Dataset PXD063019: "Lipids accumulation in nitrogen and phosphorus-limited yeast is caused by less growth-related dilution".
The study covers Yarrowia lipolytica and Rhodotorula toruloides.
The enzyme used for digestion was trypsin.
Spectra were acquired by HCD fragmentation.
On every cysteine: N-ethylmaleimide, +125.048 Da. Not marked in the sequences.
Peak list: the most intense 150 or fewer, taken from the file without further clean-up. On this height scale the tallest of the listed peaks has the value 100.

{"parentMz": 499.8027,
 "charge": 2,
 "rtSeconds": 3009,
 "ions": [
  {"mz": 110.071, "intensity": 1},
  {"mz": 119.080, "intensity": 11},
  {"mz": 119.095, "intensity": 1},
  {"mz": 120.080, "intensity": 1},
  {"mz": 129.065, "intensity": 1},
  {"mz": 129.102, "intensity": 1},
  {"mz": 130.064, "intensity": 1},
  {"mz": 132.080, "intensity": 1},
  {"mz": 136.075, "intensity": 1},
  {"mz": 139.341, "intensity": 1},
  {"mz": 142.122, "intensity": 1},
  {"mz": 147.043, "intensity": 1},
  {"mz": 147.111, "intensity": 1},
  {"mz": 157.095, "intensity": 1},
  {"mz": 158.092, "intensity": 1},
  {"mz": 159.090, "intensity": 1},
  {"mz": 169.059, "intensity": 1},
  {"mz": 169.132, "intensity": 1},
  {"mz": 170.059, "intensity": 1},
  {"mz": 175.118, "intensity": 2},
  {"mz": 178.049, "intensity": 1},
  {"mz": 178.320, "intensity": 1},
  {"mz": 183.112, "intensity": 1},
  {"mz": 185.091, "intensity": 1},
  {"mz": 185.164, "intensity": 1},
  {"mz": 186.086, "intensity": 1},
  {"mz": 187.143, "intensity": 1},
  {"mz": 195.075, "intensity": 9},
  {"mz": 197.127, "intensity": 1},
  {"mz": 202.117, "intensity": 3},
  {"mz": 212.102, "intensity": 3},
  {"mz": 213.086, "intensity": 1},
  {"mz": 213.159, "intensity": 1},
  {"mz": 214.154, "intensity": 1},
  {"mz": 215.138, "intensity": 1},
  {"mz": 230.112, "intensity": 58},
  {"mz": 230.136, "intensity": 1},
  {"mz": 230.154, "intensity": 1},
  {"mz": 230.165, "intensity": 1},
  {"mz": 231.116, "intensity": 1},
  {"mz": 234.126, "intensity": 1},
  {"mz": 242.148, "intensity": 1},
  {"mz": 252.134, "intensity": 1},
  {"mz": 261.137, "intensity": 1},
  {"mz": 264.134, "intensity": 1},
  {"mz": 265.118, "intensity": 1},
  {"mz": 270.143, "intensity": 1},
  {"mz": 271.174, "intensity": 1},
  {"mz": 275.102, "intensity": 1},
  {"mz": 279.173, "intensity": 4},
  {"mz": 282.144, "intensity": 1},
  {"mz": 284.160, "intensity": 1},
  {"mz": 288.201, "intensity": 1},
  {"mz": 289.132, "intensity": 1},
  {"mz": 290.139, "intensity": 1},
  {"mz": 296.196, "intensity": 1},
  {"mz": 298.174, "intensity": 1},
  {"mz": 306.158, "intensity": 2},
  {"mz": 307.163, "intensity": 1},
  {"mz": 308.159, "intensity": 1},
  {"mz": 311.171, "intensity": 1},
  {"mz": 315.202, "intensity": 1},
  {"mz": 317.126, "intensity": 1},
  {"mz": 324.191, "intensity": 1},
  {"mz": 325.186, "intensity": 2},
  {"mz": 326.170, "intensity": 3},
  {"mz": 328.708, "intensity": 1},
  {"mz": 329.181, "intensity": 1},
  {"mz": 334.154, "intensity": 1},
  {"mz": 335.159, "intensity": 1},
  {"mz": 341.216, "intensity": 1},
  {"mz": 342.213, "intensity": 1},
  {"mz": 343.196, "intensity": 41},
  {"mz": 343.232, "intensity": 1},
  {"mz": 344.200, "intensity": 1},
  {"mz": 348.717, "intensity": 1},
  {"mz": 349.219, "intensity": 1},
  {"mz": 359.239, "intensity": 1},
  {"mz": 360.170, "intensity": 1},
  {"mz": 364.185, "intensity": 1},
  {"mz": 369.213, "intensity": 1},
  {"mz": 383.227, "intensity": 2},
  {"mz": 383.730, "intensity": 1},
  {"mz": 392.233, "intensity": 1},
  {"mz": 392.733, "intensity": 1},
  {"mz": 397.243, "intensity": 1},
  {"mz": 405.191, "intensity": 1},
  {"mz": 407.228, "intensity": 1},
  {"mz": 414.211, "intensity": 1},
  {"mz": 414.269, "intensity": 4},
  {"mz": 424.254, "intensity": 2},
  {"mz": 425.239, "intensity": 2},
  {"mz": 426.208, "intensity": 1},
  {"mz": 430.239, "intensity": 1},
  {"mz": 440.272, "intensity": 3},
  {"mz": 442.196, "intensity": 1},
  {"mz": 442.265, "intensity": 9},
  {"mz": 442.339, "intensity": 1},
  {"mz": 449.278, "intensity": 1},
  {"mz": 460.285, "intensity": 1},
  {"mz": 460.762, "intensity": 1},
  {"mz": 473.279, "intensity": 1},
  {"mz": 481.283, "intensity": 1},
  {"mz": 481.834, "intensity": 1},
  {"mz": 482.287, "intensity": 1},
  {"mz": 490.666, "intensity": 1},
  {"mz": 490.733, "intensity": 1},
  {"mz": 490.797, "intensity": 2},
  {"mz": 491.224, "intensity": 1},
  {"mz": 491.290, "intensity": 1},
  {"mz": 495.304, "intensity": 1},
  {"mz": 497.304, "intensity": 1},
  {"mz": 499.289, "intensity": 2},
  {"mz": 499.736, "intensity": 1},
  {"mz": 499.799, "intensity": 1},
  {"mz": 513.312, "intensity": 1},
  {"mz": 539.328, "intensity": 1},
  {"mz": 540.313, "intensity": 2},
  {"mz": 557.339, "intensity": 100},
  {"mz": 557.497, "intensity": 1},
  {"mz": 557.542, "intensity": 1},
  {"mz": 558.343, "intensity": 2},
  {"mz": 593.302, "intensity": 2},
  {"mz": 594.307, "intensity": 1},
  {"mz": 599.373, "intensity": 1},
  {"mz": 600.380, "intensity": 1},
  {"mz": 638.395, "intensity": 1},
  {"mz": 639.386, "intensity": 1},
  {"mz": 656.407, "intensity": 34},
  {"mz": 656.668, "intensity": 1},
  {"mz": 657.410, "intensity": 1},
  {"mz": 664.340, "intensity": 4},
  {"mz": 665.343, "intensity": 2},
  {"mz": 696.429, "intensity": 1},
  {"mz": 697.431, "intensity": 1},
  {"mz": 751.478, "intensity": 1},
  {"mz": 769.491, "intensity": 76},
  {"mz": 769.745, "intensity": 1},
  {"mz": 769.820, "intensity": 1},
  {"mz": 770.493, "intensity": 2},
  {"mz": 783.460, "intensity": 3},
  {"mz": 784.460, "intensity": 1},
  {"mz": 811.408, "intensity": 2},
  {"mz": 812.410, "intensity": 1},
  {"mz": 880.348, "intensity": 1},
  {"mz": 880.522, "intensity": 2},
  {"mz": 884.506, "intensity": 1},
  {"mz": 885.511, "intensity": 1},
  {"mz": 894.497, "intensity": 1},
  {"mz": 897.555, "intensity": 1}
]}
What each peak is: 175.118 -> y1 +R, 288.201 -> y2 +L, 359.239 -> y3 +A, 460.285 -> y4 +T, 557.339 -> y5 +P, 279.173 -> y5²⁺, 656.407 -> y6 +V, 328.708 -> y6²⁺, 769.491 -> y7 +L, 897.555 -> y8 +Q, 449.278 -> y8²⁺, 230.112 -> b2 +TQ, 343.196 -> b3 +L, 442.265 -> b4 +V, 158.092 -> y1-NH3, 271.174 -> y2-NH3, 342.213 -> y3-NH3, 539.328 -> y5-H2O, 540.313 -> y5-NH3, 638.395 -> y6-H2O, 639.386 -> y6-NH3, 751.478 -> y7-H2O, 880.522 -> y8-NH3, 440.272 -> y8-H2O²⁺, 212.102 -> b2-H2O, 213.086 -> b2-NH3, 325.186 -> b3-H2O, 326.170 -> b3-NH3, 424.254 -> b4-H2O, 425.239 -> b4-NH3, 202.117 -> a2, 315.202 -> a3, 414.269 -> a4, 490.797 -> precursor-H2O²⁺, 491.290 -> precursor-NH3²⁺, 499.799 -> precursor²⁺, 169.132 -> internal-VP-CO, 185.164 -> internal-LV-CO, 197.127 -> internal-VP, 213.159 -> internal-LV, 214.154 -> internal-QL-CO, 242.148 -> internal-QL, 252.134 -> internal-PTA-H2O, 270.143 -> internal-PTA, 298.174 -> internal-VPT, 341.216 -> internal-QLV, 369.213 -> internal-VPTA, 383.227 -> internal-PTAL, 344.200 -> b3 iso1, 558.343 -> y5 iso1, 657.410 -> y6 iso1, 770.493 -> y7 iso1
Leading candidate: TQLVPTALR
Match probability: 0.99
Modifications: none
Formula: C44H79N13O13
Theoretical neutral mass: 997.5920 Da
Precursor error: -1.2 ppm
Backbone bonds with an ion: 8 of 8
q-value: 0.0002
Measured neutral mass: 997.591 Da
Likely also present: WFAYGPTR, charge 2, m/z 499.25; its peaks: 334.154 -> b2, 405.191 -> b3, 430.239 -> y4, 593.302 -> y5, 664.340 -> y6, 811.408 -> y7